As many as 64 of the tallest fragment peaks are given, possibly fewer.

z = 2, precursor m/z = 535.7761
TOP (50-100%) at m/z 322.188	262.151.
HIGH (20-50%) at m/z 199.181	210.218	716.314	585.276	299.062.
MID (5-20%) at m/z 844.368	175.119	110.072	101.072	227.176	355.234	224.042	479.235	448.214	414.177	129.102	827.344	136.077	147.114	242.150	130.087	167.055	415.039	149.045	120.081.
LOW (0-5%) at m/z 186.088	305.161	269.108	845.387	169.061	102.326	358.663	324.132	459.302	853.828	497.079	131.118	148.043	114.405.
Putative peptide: ILQMHAN[+0.9840]SR, probability 99%
Mods: deamidation on N7
Precursor error: +3.5 ppm
Share of listed intensity explained: 55%
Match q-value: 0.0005
Organism: Bacillus subtilis
Measured neutral mass: 1069.538 Da
Stretches of unproven order: A6-N7
Assignments: 101.07: imm(Q), 110.07: imm(H), 175.12: y1, 199.18: a2, 227.18: b2, 242.15: int. LQ, 262.15: y2, 269.11: int. MH, 324.13: int. HAN[+0.9840], 355.23: b3, 358.66: y6^2, 414.18: y7-NH3^2, 448.21: y4, 479.24: y8^2, 585.28: y5, 716.31: y6, 827.34: y7-NH3, 844.37: y7

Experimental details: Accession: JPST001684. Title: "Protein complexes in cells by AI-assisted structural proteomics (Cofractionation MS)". Origin (species): Bacillus subtilis subsp. subtilis str. 168. Conditions of this sample: strain: 168. The proteins underwent trypsin digestion. Mass spectrometer used: Q Exactive.